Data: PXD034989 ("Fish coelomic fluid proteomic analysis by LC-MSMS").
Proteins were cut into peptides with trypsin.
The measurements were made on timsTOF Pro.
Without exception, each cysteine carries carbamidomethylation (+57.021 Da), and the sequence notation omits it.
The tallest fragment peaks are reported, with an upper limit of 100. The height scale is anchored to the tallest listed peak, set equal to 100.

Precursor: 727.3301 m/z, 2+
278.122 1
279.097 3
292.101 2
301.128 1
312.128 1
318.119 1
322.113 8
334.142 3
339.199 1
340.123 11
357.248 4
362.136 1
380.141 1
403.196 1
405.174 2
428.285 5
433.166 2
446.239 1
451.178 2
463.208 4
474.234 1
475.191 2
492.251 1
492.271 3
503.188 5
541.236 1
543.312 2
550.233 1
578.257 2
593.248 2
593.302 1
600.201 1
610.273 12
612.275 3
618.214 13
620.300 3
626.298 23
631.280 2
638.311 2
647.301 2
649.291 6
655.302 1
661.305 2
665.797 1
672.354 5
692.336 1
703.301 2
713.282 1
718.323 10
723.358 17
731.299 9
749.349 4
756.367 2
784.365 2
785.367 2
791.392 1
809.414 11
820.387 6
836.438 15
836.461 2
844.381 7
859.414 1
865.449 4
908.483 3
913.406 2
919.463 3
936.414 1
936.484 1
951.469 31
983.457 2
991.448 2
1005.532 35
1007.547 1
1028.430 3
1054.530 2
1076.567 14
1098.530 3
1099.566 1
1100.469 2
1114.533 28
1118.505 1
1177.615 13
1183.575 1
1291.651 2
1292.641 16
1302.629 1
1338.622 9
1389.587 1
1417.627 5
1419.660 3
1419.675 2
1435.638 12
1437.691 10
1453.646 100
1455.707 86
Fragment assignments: [(312.128, "a3"), (318.119, "y2-NH3"), (322.113, "b3-H2O"), (340.123, "b3"), (463.208, "y3"), (475.191, "a4"), (503.188, "b4"), (593.248, "y4-NH3"), (600.201, "b5-H2O"), (610.273, "y4"), (618.214, "b5"), (626.298, "y9++"), (661.305, "y10-NH3++"), (703.301, "a6"), (713.282, "b6-H2O"), (718.323, "prec-H2O++"), (723.358, "y5"), (731.299, "b6"), (836.438, "y6"), (844.381, "b7"), (951.469, "y7"), (991.448, "b8"), (1114.533, "y8"), (1338.622, "y10"), (1453.646, "prec")]
Plausible peptides: {"DSHYDLLFQCR": 0.99}
Theoretical neutral mass: 1452.6456 Da | Error: +0.0 ppm | Matched intensity: 49% | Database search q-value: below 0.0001 | Precursor neutral mass: 1452.646 Da